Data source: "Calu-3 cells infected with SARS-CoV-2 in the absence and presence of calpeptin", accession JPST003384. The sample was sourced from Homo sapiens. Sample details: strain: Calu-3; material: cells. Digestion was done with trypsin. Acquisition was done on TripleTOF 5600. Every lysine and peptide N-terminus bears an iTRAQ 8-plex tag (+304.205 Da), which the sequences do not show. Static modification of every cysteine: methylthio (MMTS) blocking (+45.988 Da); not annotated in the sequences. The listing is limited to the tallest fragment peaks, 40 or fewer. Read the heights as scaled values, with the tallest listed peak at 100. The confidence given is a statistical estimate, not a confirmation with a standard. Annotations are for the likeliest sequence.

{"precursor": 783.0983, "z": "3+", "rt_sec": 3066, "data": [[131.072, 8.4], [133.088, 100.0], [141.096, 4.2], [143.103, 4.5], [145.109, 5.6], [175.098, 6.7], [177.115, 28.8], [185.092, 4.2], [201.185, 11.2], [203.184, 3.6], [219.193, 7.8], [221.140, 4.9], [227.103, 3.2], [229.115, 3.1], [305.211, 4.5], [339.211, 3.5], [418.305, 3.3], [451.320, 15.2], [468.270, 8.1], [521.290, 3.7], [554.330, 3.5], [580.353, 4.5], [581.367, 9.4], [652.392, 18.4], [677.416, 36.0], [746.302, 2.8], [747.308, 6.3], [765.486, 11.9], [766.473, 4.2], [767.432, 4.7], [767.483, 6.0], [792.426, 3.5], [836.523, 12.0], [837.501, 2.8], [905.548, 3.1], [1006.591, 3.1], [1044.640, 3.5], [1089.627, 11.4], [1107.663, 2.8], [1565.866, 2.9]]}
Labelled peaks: y3 (677.416), b3 (652.392), y1 (451.320), b5 (836.523), b4 (765.486), b2 (581.367), b1 (468.270), whole tag (305.211), y2 (580.353), y4 (792.426), y3^2+ (339.211), b6-H2O (905.548), b7-H2O (1006.591)
ID: YIAIASTTVETTDPEK 99%
Modifications: only the fixed ones; Explained intensity: 34%; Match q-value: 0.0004; Protein's organism: Homo sapiens; Neutral mass: 2346.273 Da